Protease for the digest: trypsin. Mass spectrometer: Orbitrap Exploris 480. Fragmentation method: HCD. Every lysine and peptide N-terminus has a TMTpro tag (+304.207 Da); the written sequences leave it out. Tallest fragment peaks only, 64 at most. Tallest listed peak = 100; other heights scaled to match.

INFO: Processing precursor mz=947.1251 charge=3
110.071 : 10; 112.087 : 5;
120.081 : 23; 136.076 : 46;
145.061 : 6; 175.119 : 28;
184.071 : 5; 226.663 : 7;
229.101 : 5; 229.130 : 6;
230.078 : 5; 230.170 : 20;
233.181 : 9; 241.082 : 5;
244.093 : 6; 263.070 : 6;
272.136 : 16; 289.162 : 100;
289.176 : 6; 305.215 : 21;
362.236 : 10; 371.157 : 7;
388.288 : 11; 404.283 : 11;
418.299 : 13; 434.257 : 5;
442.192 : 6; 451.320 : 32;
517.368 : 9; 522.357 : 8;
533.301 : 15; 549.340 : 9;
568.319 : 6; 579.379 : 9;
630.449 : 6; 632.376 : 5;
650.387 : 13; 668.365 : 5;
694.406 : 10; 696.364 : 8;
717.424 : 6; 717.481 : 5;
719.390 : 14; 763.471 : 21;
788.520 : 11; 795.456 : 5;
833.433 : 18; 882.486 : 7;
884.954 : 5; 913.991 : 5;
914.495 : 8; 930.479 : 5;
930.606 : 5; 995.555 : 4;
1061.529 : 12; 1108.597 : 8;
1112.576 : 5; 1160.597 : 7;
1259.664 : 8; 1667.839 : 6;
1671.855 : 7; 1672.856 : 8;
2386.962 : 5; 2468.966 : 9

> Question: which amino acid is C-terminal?
Lysine (K)

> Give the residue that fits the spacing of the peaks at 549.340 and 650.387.
Subtraction gives 101.047, which matches the residue mass of threonine (T) (101.048).

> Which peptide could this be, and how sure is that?
LMTIM(ox)DSMNDQELDSTDGAK
How sure: 0.95
Close rivals: LMTIMDSM(ox)NDQELDSTDGAK, 0.05
These differ only in where the modification sits.

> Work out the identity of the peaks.
ion	m/z
y(1)	451.320
y(2)	522.357
y(3)	579.379
y(4)	694.406
y(5)	795.456
y(6)	882.486
b(1)	418.299
b(2)	549.340
b(3)	650.387
b(4)	763.471
b(7)	1112.576
b(3)-H2O	632.376
whole tag	305.215

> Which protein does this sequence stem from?
Signal recognition particle subunit SRP54 (SRP54, P61011), residues 375 to 394.

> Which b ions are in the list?
b1, b2, b3, b4 and b7.

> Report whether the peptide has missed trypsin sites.
None.

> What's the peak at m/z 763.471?
For m/z 763.471, the assignment is b(4): the first 4 residues (LMTI), charge 1+.